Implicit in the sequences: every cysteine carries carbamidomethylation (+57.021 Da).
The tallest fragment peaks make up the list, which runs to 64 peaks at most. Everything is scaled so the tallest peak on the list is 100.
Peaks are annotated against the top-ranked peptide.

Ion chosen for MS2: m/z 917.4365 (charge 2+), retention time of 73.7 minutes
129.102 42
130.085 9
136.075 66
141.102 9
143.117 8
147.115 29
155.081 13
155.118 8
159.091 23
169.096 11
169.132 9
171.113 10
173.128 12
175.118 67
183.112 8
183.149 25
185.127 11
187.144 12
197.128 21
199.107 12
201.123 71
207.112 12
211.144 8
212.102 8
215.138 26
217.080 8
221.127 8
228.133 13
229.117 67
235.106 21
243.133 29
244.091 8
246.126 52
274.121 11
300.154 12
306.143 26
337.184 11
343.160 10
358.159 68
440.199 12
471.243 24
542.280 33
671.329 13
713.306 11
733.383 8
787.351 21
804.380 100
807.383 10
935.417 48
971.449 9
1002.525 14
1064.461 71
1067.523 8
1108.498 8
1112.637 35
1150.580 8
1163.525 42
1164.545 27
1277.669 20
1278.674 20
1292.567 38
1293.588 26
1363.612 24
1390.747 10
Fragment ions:
* 175.12 = y1 +R
* 804.38 = y7
* 935.42 = y8 +M
* 1064.46 = y9 +E
* 1163.53 = y10 +V
* 1292.57 = y11 +E
* 1363.61 = y12 +A
* 229.12 = b2 +DI
* 358.16 = b3 +E
* 471.24 = b4 +L
* 542.28 = b5 +A
* 787.35 = y7-NH3
* 201.12 = a2
* 143.12 = int. GL-CO
* 155.08 = int. PG
* 171.11 = int. GL
* 185.13 = int. LA
* 215.14 = int. IE-CO
* 243.13 = int. IE
* 300.15 = int. AEV
Peptide: DIELAEVEMPGLMACR (strong)
Modifications: only the fixed ones
Chemical formula: C76H128N20O26S3
Theoretical neutral mass: 1832.8471 Da
Precursor mass error: +6.2 ppm
Share of listed intensity explained: 52%
Backbone bonds with an ion: 9 of 15
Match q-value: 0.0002
Protein: Adenosylhomocysteinase (PHATRDRAFT_18319, B7FT14)
Position in protein: 20-35
Precursor neutral mass: 1832.858 Da
Residues the ladder does not order: D1-I2, P10-C15

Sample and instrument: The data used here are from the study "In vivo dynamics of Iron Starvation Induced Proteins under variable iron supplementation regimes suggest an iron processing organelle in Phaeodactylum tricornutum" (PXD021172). The sample comes from Phaeodactylum tricornutum. Recorded for this sample: material: cells. The protease used was trypsin. The measurements were made on Q Exactive Plus.